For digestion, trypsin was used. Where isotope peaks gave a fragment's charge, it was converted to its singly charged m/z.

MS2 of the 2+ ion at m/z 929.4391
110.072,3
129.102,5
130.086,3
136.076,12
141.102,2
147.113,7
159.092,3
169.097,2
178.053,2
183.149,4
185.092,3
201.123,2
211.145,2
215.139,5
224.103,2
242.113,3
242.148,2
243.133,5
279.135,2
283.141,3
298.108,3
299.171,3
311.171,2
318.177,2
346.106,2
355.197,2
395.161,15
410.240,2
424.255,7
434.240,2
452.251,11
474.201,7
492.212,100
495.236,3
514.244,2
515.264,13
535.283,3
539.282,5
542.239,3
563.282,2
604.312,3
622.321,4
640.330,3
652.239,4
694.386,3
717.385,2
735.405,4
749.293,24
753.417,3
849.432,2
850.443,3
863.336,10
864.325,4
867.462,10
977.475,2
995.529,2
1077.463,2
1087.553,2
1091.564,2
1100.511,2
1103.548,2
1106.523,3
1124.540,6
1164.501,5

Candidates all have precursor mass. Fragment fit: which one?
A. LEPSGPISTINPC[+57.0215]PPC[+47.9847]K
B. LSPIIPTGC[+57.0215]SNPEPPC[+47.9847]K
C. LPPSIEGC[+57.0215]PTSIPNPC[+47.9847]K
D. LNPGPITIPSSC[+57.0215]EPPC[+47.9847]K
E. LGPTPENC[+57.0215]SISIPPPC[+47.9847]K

Which one? A, LEPSGPISTINPC[+57.0215]PPC[+47.9847]K.

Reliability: 0.90
Assigned peaks: {"y1-H2O": 129.10, "y1-NH3": 130.09, "y1": 147.11, "internal PI-CO": 183.15, "internal PS": 185.09, "internal IS": 201.12, "internal PI": 211.15, "a2": 215.14, "internal PSG-H2O": 224.10, "internal PSG": 242.11, "b2": 243.13, "y2": 298.11, "internal PPC[+47.9847]": 346.11, "internal SGPI": 355.20, "y3": 395.16, "internal PSGPI": 452.25, "y4-H2O": 474.20, "y4": 492.21, "internal PSGPIS": 539.28, "b6-H2O": 563.28, "y5": 652.24, "b7": 694.39, "y6": 749.29, "y7": 863.34, "b10": 995.53, "y9": 1077.46, "b11-H2O": 1091.56, "y10": 1164.50}